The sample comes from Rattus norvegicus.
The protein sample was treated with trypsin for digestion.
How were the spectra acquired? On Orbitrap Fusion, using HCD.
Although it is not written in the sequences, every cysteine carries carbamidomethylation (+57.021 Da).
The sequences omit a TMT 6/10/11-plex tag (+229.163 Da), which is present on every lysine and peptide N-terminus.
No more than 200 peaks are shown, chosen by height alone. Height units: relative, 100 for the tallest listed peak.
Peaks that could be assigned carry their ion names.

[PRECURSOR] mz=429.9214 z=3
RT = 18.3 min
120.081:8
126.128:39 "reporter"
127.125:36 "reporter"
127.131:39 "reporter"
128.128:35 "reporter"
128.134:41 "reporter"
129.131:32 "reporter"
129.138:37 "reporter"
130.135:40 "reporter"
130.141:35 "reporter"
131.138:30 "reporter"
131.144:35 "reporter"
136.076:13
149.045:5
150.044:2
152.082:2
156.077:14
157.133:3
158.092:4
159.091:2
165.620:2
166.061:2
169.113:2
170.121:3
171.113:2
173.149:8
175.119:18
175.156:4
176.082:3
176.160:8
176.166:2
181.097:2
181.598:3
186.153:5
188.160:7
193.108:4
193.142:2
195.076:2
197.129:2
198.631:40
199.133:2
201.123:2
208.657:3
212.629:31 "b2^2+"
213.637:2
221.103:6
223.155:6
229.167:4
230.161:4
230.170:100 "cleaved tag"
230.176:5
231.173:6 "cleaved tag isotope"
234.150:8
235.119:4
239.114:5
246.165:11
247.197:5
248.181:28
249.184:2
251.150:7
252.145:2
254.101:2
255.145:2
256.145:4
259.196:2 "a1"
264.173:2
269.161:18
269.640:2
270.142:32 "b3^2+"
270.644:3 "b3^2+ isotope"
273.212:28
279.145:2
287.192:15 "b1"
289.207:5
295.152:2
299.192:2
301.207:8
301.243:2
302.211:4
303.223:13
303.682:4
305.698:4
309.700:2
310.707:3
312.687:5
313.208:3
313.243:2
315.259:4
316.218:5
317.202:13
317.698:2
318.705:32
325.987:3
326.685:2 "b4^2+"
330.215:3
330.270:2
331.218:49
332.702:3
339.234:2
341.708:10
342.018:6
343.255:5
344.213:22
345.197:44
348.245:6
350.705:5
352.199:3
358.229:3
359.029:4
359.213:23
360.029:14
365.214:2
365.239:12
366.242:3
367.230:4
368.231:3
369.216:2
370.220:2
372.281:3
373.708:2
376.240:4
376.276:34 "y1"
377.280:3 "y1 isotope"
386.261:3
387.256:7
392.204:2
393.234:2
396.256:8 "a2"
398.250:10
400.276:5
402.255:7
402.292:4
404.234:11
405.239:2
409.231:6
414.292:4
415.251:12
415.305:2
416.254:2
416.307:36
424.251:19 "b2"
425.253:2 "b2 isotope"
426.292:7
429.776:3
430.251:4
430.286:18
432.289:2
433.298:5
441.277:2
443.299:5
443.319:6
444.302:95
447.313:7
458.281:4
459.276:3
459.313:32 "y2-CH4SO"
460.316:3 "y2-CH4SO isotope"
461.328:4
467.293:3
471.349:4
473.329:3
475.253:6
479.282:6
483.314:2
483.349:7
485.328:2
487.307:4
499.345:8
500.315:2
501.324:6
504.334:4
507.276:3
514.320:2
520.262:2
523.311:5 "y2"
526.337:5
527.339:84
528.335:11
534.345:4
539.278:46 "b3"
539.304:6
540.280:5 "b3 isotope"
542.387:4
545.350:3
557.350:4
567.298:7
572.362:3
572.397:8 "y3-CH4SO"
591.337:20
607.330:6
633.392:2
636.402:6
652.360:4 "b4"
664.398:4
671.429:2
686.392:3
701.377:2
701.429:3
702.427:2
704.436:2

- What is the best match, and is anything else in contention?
  GHDLIM[Oxidation]K
Estimated confidence: good

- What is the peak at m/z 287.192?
  The peak at m/z 287.192 is b1: the first residue (G), charge 1+.

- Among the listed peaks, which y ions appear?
  y1 and y2.

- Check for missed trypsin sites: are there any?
  No.